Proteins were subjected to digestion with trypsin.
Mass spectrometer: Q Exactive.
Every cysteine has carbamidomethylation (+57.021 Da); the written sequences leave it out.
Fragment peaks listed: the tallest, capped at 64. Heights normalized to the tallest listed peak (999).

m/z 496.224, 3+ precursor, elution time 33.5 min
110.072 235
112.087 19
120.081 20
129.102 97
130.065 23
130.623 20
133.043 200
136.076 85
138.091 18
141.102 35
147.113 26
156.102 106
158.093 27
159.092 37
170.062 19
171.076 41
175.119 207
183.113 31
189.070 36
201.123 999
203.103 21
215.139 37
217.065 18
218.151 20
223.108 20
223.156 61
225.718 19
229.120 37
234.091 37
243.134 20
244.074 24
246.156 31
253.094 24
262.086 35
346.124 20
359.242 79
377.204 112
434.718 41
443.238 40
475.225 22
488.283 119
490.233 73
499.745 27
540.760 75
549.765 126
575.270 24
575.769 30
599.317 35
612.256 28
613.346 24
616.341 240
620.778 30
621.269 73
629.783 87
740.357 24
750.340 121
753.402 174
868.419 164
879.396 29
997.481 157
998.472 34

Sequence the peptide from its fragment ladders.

Precursor m/z 496.224, charge 3+, neutral mass 1485.650 Da.

With water plus a proton (19.018) as the starting point, the y ladder from the C-terminus reads:
y1 175.119: +156.101 = R
y2 246.156: +71.037 = A
y3 359.242: +113.086 = L/I
y4 488.283: +129.041 = E
y5 616.341: +128.058 = Q
y6 753.402: +137.061 = H
y7 868.419: +115.017 = D
y8 997.481: +129.062 = E
Going from the last y ion to the whole peptide (MH+): 489.18 = a gap that this step does not resolve

The steps fix (489.18 Da)EDHQELAR, where a mass stands for residues that they leave open. L is written for L/I.

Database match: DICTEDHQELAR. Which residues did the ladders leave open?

Gap 489.18 -> DIC[Carbamidomethyl]T (489.189)
The whole peptide comes to 1485.652 Da, against 1485.650 measured.

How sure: 99%
Explained peaks:
175.119: y1+
246.156: y2+
359.242: y3+
488.283: y4+
616.341: y5+
753.402: y6+
377.204: y6++
868.419: y7+
434.718: y7++
997.481: y8+
549.765: y9++
629.783: y10++
229.120: b2+
621.269: b10++
158.093: y1-NH3+
599.317: y5-NH3+
490.233: y8-H2O++
540.760: y9-H2O++
620.778: y10-H2O++
612.256: b10-H2O++
201.123: a2+
215.139: internal EL-CO
234.091: internal CT-CO
243.134: internal EL
244.074: internal CT-H2O
253.094: internal DH
262.086: internal CT
346.124: internal TED
110.072: H immonium
112.087: R-NH3 immonium
133.043: C(cam) immonium